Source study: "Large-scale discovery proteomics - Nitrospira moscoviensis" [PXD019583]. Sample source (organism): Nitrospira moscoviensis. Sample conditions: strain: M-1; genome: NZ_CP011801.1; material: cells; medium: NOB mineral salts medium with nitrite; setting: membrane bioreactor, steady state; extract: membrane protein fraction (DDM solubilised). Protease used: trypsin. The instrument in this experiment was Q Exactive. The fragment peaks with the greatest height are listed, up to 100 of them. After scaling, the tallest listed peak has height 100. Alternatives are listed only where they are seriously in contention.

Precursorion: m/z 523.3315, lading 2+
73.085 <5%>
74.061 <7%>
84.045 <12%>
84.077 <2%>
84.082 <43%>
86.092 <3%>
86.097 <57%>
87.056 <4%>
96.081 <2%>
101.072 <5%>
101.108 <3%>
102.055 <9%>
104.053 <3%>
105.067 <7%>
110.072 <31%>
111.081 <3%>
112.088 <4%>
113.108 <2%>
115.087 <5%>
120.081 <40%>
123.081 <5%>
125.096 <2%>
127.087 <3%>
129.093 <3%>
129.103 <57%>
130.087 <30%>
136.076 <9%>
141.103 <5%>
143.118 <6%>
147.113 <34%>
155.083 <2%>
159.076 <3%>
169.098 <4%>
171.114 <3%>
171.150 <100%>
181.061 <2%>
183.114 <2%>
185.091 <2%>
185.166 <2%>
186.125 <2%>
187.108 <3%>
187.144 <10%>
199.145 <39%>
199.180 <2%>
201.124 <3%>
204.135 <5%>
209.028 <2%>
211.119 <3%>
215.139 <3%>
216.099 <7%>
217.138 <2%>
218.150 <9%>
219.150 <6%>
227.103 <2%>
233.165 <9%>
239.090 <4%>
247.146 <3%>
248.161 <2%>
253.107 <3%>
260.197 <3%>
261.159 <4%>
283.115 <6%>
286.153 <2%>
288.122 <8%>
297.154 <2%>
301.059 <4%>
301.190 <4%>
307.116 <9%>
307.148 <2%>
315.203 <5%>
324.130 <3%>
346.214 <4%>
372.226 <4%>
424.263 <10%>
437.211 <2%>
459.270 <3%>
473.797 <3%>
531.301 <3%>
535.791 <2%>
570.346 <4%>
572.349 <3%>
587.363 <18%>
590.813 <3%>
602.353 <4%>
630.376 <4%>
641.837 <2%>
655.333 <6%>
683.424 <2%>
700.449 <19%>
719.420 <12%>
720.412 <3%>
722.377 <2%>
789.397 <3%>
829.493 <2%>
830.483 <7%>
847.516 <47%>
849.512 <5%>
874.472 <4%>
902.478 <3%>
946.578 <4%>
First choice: VVFINRVAK 99%
Modifications: none
Mass error: +3.9 ppm
Explained intensity: 65%
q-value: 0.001
Organism: Nitrospira moscoviensis
Stretches of unproven order: N5-V7
What each peak is: [(84.082, "imm(K-NH3)"), (86.097, "imm(L/I)"), (87.056, "imm(N)"), (101.108, "imm(K)"), (112.088, "imm(R-NH3)"), (120.081, "imm(F)"), (129.103, "y1-H2O"), (130.087, "y1-NH3"), (143.118, "int. VA-CO"), (147.113, "y1"), (171.114, "int. VA"), (171.150, "a2"), (199.145, "b2"), (201.124, "y2-NH3"), (218.150, "y2"), (219.150, "int. VF-CO"), (233.165, "int. FI-CO"), (247.146, "int. VF"), (261.159, "int. FI"), (346.214, "b3"), (424.263, "y7²⁺"), (473.797, "y8²⁺"), (531.301, "int. FINR"), (587.363, "y5"), (683.424, "y6-NH3"), (700.449, "y6"), (830.483, "y7-NH3"), (847.516, "y7"), (946.578, "y8")]